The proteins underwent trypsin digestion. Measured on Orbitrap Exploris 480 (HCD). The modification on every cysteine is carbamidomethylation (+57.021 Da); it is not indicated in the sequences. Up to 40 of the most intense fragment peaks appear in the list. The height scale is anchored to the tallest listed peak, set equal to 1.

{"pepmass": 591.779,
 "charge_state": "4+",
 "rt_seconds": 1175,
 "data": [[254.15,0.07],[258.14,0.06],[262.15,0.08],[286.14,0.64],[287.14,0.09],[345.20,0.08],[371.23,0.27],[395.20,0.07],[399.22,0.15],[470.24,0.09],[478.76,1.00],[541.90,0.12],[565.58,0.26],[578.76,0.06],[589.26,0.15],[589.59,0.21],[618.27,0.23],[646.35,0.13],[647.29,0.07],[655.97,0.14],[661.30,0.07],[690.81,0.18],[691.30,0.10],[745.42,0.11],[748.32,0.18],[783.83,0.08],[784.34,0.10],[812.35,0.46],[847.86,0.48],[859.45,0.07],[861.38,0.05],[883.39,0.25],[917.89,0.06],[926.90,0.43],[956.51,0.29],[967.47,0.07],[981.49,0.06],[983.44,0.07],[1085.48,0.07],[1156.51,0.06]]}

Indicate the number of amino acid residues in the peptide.
Peptide length = 23 residues.

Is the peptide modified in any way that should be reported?
No, none.

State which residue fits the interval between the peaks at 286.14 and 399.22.
It works out to 113.08, which fits leucine or isoleucine (L/I) (residue mass 113.08).

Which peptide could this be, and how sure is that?
LGDILSAAGADSHASHAEHEGYR
P(correct): 0.99

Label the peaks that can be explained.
[(286.14, "b3"), (847.86, "y16²⁺"), (812.35, "y15²⁺"), (926.90, "y18²⁺"), (371.23, "a4"), (565.58, "y16³⁺"), (883.39, "y17²⁺"), (618.27, "y18³⁺"), (589.59, "y17³⁺+i"), (748.32, "y13²⁺"), (690.81, "y12²⁺"), (589.26, "y17³⁺"), (399.22, "b4"), (655.97, "y19³⁺"), (541.90, "y15³⁺"), (783.83, "y14²⁺"), (983.44, "y19²⁺"), (1085.48, "y9"), (647.29, "y11²⁺"), (661.30, "y5"), (395.20, "y3"), (578.76, "y10²⁺"), (1156.51, "y10"), (258.14, "a3"), (917.89, "y18-H2O²⁺"), (861.38, "y7")]

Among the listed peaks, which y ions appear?
y3, y5, y7, y9, y10, y11, y12, y13, y14, y15, y16, y17, y18 and y19.

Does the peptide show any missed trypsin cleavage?
No site was missed.

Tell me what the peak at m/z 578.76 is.
For m/z 578.76, the assignment is y10²⁺: the last 10 residues (ASHAEHEGYR), charge 2+.